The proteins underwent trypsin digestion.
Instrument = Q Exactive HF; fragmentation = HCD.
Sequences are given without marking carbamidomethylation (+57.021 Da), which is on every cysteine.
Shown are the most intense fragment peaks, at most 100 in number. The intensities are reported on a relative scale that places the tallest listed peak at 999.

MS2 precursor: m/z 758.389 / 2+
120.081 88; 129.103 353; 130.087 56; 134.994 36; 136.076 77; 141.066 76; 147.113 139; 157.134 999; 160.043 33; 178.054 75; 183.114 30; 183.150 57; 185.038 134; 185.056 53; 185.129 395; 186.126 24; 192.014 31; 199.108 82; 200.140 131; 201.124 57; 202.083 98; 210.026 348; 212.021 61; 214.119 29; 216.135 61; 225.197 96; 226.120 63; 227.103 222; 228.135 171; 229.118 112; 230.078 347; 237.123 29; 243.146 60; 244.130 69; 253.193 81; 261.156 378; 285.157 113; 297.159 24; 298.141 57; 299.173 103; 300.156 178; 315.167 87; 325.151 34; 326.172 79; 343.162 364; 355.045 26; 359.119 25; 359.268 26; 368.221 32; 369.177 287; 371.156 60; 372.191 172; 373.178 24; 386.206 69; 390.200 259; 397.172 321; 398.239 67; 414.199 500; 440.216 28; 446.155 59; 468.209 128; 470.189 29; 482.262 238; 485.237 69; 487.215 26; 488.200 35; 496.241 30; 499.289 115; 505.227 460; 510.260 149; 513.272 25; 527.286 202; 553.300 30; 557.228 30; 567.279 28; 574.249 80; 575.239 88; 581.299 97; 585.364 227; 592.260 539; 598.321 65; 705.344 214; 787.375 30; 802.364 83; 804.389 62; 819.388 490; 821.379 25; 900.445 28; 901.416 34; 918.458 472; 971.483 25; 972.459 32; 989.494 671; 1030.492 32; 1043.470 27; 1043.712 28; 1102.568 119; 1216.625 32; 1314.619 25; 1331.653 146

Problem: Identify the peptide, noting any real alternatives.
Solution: AIDNLAVNLSN[Deamidated]ENK
How sure: 0.99

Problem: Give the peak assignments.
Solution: 157.134: a2 | 989.494: y9 | 592.260: y5 | 414.199: b4 | 819.388: y7 | 918.458: y8 | 505.227: y4 | 185.129: b2 | 261.156: y2 | 343.162: IDN internal | 129.103: y1-H2O | 230.078: DN internal | 397.172: b4-NH3 | 390.200: y3 | 705.344: y6 | 527.286: b5 | 300.156: b3 | 372.191: y3-H2O | 228.135: NL internal | 510.260: b5-NH3 | 1331.653: y12 | 147.113: y1 | 200.140: NL-CO internal | 1102.568: y10 | 499.289: a5 | 285.157: AVN internal | 229.118: ID internal | 299.173: NLA internal | 202.083: DN-CO internal | 581.299: b6-NH3 | 315.167: NLS internal | 802.364: y7-NH3 | 574.249: y5-H2O | 244.130: y2-NH3 | 386.206: a4 | 398.239: NLAV internal | 598.321: b6 | 243.146: y2-H2O | 446.155: SN[Deamidated]EN internal | 201.124: LS internal | 130.087: y1-NH3 | 488.200: y4-NH3 | 972.459: y9-NH3 | 1216.625: y11 | 183.114: LS-H2O internal | 214.119: VN internal | 900.445: y8-H2O | 487.215: y4-H2O | 1314.619: y12-NH3 | 359.119: N[Deamidated]EN internal | 971.483: y9-H2O | 297.159: NLS-H2O internal | 186.126: VN-CO internal

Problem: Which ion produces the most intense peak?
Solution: Ion: a2. m/z: 157.134. Corresponds to the first 2 residues (AI), charge 1+, minus CO.

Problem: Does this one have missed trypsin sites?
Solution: Missed sites: 0.

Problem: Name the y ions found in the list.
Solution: y1, y2, y3, y4, y5, y6, y7, y8, y9, y10, y11 and y12.